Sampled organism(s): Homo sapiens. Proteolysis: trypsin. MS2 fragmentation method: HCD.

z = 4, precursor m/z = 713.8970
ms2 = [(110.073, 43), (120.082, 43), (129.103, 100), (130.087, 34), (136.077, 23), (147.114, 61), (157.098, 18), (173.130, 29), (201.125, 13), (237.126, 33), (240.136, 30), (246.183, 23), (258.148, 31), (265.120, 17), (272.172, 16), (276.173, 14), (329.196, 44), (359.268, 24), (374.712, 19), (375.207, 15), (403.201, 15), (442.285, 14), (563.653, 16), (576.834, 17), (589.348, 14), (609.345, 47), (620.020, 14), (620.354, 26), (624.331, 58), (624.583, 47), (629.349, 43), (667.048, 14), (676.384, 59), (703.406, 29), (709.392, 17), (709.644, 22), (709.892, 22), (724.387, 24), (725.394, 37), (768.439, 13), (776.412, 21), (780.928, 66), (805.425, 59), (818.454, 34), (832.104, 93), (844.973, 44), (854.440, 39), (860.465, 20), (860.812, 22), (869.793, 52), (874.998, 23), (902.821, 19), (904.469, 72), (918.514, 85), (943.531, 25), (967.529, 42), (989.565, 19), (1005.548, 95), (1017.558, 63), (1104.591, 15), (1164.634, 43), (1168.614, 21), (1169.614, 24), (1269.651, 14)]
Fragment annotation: 147.114 = y1, 246.183 = y2, 359.268 = y3, 725.394 = y6, 854.440 = y7, 967.529 = y8, 1104.591 = y9, 609.345 = y10++, 724.387 = y12++, 780.928 = y13++, 844.973 = y14++, 563.653 = y14+++, 918.514 = y15++, 201.125 = b2, 629.349 = b6, 776.412 = b7, 904.469 = b9, 1017.558 = b10, 1164.634 = b11, 703.406 = b13++, 818.454 = b15++, 874.998 = b16++, 943.531 = b17++, 667.048 = b18+++, 832.104 = b22+++, 869.793 = b23+++, 902.821 = b24+++, 129.103 = y1-H2O, 130.087 = y1-NH3, 173.130 = a2, 989.565 = a10, 709.392 = precursor-H2O++++, 709.644 = precursor-NH3++++, 276.173 = int. FK, 110.073 = immonium H, 120.082 = immonium F, 709.892 = precursor-NH3++++ M+1
Suggested sequence: SLARNSFAGLFKLTELHLEHNDLVK [99%]
Source protein: Leucine-rich repeat transmembrane neuronal protein 1 (LRRTM1, Q86UE6)
Taxon: Homo sapiens